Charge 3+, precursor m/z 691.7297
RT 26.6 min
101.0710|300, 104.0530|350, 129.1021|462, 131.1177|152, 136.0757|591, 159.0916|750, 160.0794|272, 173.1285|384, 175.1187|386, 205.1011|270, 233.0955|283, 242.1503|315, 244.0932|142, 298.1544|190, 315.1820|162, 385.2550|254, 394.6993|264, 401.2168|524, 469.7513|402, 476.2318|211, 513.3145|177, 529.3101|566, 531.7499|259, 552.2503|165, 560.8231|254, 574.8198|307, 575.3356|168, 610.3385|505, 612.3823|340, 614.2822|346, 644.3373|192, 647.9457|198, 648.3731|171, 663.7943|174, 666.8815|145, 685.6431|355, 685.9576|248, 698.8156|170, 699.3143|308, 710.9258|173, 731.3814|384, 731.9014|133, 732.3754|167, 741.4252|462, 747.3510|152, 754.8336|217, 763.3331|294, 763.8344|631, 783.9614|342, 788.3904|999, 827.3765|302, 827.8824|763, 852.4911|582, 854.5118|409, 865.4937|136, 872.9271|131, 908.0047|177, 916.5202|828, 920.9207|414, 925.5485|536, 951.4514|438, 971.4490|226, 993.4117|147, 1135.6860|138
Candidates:
1. LQQHFRQPLAIEVQPLR (0.99)
PTMs: none
Formula: C94H153N29O24
Calculated monoisotopic mass: 2072.1643 Da
Bonds covered: 11 of 16
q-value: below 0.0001
Neutral mass: 2072.167 Da
Order taken from the database: L1-Q2, F5-Q7, P8-L9, P15-L16
Marked peaks:
101.0710|300 immonium Q, 104.0530|350 unassigned, 129.1021|462 unassigned, 131.1177|152 unassigned, 136.0757|591 unassigned, 159.0916|750 unassigned, 160.0794|272 unassigned, 173.1285|384 unassigned, 175.1187|386 y1+, 205.1011|270 unassigned, 233.0955|283 unassigned, 242.1503|315 b2+, 244.0932|142 unassigned, 298.1544|190 unassigned, 315.1820|162 unassigned, 385.2550|254 y3+, 394.6993|264 unassigned, 401.2168|524 unassigned, 469.7513|402 b7++, 476.2318|211 unassigned, 513.3145|177 y4+, 529.3101|566 unassigned, 531.7499|259 unassigned, 552.2503|165 unassigned, 560.8231|254 unassigned, 574.8198|307 b9++, 575.3356|168 unassigned, 610.3385|505 b10++, 612.3823|340 y5+, 614.2822|346 unassigned, 644.3373|192 unassigned, 647.9457|198 unassigned, 648.3731|171 unassigned, 663.7943|174 unassigned, 666.8815|145 b11++, 685.6431|355 unassigned, 685.9576|248 unassigned, 698.8156|170 unassigned, 699.3143|308 unassigned, 710.9258|173 unassigned, 731.3814|384 unassigned, 731.9014|133 unassigned, 732.3754|167 unassigned, 741.4252|462 y6+, 747.3510|152 unassigned, 754.8336|217 unassigned, 763.3331|294 unassigned, 763.8344|631 unassigned, 783.9614|342 y13++, 788.3904|999 unassigned, 827.3765|302 unassigned, 827.8824|763 unassigned, 852.4911|582 y14++, 854.5118|409 y7+, 865.4937|136 unassigned, 872.9271|131 unassigned, 908.0047|177 y15-NH3++, 916.5202|828 y15++, 920.9207|414 unassigned, 925.5485|536 y8+, 951.4514|438 unassigned, 971.4490|226 unassigned, 993.4117|147 unassigned, 1135.6860|138 y10+
Probable co-eluting peptide: MTWKEAMDQYGSDKPER/3 at m/z 691.31, with b2+ 233.0955, y3+ 401.2168, y4+ 529.3101, y5+ 644.3373, b6+ 747.3510, y7+ 788.3904, y8+ 951.4514, b8+ 993.4117

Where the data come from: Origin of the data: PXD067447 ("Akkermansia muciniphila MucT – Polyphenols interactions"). The sample was prepared from Akkermansia muciniphila ATCC BAA-835. Experimental condition: strain: MucT (ATCC BAA-835); material: cells; medium: basal medium; treatment: vehicle control; time: 12 h. Proteolysis: trypsin. Fragmentation was carried out by HCD, with Orbitrap Exploris 480 as the instrument.